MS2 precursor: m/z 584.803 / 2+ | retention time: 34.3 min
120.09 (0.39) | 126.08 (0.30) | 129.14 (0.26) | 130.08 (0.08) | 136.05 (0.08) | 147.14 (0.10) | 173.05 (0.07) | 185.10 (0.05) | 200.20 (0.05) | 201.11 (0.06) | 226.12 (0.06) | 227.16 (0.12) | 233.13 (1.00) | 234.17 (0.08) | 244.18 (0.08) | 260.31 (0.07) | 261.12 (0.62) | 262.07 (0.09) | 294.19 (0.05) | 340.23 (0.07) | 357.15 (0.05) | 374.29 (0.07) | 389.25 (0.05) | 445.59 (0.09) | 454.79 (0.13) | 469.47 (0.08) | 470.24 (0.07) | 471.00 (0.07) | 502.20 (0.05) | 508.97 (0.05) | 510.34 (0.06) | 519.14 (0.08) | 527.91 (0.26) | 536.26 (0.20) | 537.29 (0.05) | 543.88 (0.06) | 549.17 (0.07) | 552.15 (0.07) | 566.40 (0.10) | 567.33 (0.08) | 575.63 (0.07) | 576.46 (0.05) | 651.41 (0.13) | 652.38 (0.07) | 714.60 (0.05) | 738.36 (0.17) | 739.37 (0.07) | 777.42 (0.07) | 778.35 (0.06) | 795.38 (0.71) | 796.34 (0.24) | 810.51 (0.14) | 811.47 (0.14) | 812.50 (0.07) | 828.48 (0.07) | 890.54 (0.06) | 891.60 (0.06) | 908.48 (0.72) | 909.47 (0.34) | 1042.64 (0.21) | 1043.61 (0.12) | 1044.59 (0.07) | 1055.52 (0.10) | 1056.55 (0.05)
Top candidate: LFLGSDNQFK (confidence 99%)
Elemental formula: C54H81N13O16 | Calculated mass: 1167.5924 Da | Cleavages seen: 8 of 9 | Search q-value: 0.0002 | From protein: S-layer domain protein (Ccel_3397, B8I1Q0)
Ions assigned:
233.13: a2
908.48: y8
795.38: y7
261.12: b2
120.09: F immonium
909.47: y8 isotope
129.14: y1-H2O
796.34: y7 isotope
536.26: y4
738.36: y6
454.79: y8²⁺
651.41: y5
147.14: y1
1055.52: y9
244.18: b2-NH3
739.37: y6 isotope
777.42: y7-H2O
652.38: y5 isotope
374.29: b3
890.54: y8-H2O
1056.55: y9 isotope
537.29: y4 isotope
294.19: y2

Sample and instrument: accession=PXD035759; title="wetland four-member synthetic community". The peptides result from digestion with trypsin. Instrument: LTQ Orbitrap Elite; fragmentation: HCD. Fragment masses are of low resolution, good to about 0.5 m/z.